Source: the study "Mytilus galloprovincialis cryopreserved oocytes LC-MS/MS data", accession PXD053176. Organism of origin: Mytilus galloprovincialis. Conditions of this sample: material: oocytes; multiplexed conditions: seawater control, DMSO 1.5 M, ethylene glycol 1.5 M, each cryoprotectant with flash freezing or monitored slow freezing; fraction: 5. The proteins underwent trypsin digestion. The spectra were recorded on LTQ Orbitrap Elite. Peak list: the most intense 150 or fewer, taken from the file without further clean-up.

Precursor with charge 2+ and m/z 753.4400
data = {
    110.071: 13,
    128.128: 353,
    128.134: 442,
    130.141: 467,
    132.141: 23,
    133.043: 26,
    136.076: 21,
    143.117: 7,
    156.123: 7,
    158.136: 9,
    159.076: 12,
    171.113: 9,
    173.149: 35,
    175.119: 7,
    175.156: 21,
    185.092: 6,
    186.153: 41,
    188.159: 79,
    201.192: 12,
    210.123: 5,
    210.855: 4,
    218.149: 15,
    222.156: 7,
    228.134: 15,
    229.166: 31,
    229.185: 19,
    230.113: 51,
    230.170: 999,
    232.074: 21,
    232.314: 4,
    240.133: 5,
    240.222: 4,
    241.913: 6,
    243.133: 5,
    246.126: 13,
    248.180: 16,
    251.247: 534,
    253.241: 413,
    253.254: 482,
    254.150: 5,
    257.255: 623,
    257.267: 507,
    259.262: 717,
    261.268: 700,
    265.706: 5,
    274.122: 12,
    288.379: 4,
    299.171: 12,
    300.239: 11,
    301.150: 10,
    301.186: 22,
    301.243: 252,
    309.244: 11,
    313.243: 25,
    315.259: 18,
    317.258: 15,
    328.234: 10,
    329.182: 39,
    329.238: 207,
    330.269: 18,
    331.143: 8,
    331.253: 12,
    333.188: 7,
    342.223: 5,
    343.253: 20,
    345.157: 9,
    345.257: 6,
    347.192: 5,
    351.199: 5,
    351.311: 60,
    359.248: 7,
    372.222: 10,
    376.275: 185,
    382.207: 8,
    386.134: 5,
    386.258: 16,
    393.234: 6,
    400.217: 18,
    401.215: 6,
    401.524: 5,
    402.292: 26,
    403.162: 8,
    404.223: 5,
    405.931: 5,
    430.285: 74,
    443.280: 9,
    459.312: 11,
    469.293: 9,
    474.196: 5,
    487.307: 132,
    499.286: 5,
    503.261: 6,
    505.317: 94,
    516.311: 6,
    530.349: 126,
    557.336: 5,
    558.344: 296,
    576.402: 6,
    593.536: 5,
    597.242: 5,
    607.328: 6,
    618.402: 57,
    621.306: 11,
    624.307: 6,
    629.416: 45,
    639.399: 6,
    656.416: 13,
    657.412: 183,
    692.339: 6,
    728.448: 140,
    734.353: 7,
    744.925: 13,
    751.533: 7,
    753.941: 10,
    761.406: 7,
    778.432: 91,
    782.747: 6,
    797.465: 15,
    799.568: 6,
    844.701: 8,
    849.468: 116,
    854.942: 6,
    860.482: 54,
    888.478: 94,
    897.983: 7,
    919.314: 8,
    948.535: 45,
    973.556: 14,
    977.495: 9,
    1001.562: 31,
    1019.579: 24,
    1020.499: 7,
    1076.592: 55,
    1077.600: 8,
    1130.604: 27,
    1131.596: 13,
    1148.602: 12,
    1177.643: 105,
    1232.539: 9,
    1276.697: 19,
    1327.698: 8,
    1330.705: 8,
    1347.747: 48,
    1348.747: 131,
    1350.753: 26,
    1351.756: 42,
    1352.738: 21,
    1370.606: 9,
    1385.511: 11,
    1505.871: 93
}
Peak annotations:
230.170: cleaved tag
130.141: tag reporter
128.134: tag reporter
128.128: tag reporter
558.344: b4
301.243: a1
329.238: b1
376.275: y1
657.412: b5
728.448: b6
487.307: b3
530.349: a4
849.468: y5
1177.643: y9
888.478: b7
505.317: y2
1505.871: precursor
778.432: y4
430.285: b2
618.402: y3
1076.592: y8
860.482: a7
230.113: int(TGA)
948.535: y6
629.416: a5
329.182: int(TGAV)
1001.562: b8
1130.604: b9
402.292: a2
133.043: Imm-C(cam)
1019.579: y7
228.134: int(GAV)
744.925: precursor-NH3^2+
299.171: int(GAVA)
459.312: a3
469.293: b3-H2O
345.157: int(AC[Carbamidomethyl]L)
331.143: int(VAC[Carbamidomethyl])
403.162: int(C[Carbamidomethyl]LE)
1077.600: y8 isotope
761.406: y4-NH3
359.248: y1-NH3
639.399: b5-H2O
Candidate sequences:
  [TMT6plex]-VTGAVAC[Carbamidomethyl]LEK[TMT6plex] | 0.99
Elemental formula: C60[13C]8H118N14[15N]2O19S
Monoisotopic mass: 1504.8689 Da
Precursor error: -2.3 ppm
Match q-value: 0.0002
Precursor neutral mass: 1504.865 Da
Order taken from the database: none